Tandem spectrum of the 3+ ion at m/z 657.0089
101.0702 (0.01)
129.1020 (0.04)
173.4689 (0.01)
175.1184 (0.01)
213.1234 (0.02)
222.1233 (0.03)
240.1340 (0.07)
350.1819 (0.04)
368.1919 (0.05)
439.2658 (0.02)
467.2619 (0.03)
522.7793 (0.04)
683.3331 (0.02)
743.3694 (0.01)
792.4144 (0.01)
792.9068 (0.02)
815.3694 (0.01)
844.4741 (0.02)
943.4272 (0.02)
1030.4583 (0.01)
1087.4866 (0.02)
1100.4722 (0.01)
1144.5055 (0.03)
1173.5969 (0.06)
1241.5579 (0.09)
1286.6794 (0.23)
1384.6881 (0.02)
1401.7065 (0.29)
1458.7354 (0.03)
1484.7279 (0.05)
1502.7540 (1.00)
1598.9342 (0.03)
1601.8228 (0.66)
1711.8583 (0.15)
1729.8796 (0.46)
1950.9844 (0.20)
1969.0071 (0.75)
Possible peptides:
  (-17.03)-QKQVTDLEAEREQKQR (confidence 99%)
Modified residues: cyclisation to pyroglutamate on the N-terminus | Calculated mass: 1968.0025 Da | Mass error: +1.2 ppm | Bonds covered: 9 of 15 | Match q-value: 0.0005 | Protein's organism: Homo sapiens | Neutral mass: 1968.005 Da | Stretches of unproven order: Q1-K2, A9-E10, R11-Q15
Peak identities: 101.0702 immonium Q | 175.1184 y1 | 222.1233 b2-H2O | 240.1340 b2 | 350.1819 b3-H2O | 368.1919 b3 | 439.2658 a4 | 467.2619 b4 | 522.7793 y8^2 | 683.3331 b6 | 743.3694 y12-NH3^2 | 792.4144 y13-H2O^2 | 792.9068 y13-NH3^2 | 844.4741 y6 | 1173.5969 y9 | 1286.6794 y10 | 1384.6881 y11-NH3 | 1401.7065 y11 | 1502.7540 y12 | 1601.8228 y13 | 1711.8583 y14-H2O | 1729.8796 y14 | 1969.0071 precursor
Probable second peptide in the scan: APGGSGAGEERMPP (2+, m/z 656.80): 213.1234 y2 | 815.3694 y7 | 943.4272 y9 | 1030.4583 y10 | 1087.4866 y11 | 1100.4722 b12 | 1144.5055 y12 | 1241.5579 y13

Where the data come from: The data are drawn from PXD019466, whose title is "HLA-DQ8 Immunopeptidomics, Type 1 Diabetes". The sample under study is from Homo sapiens. Cells lysed, HLA-DQ purified with anti-DQ antibody (SPV-L3), peptides eluted with acetic acid, RP-HPLC fractionated, concatenated fractions analysed by nanoLC on Orbitrap Fusion, data-dependent acquisition. Sample conditions: material: B lymphoblastoid cells (EBV-transformed), HLA-DQ8 immunopurified peptides; extract: anti-HLA-DQ immunoaffinity, acid elution. A protease was not used on the sample before the peptides were measured. The measurements were made on Orbitrap Fusion.